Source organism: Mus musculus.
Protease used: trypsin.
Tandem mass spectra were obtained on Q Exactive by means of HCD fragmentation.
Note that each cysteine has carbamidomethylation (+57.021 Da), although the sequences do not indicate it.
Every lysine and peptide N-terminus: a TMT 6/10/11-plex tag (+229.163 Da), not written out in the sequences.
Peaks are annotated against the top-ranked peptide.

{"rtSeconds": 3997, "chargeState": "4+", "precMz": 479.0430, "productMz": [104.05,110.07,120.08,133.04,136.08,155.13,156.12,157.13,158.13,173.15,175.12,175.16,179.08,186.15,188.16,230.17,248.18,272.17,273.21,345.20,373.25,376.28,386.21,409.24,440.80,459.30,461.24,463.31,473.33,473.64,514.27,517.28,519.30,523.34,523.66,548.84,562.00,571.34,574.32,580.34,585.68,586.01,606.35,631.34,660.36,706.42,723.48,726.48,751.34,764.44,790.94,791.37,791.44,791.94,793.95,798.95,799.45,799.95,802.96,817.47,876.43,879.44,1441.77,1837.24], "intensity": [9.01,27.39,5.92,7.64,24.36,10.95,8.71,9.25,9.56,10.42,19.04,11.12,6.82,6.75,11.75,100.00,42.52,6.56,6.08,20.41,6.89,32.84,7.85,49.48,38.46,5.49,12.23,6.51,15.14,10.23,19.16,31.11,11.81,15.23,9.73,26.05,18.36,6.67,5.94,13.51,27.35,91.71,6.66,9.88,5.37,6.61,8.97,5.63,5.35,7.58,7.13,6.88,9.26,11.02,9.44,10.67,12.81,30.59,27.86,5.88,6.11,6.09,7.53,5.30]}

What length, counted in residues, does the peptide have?
It has 8 residues.

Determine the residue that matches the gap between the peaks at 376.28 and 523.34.
gap=147.06; residue=phenylalanine (F); residue mass=147.07

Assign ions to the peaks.
Imm-F	120.08
whole tag	230.17
b1	345.20
y1	376.28
b3^2	409.24
y3^2	440.80
b5^2	517.28
y2	523.34
y7^3	523.66
y5^2	548.84
y6^2	606.35
b3	817.47

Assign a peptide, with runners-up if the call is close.
DKDTDKFK
Confidence: 0.99

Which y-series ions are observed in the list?
y1, y2, y3, y5, y6 and y7.

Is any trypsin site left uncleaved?
Missed sites: 2, after K2 and K6.

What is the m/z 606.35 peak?
m/z 606.35 is identified as y6^2, representing the last 6 residues (DTDKFK), charge 2+.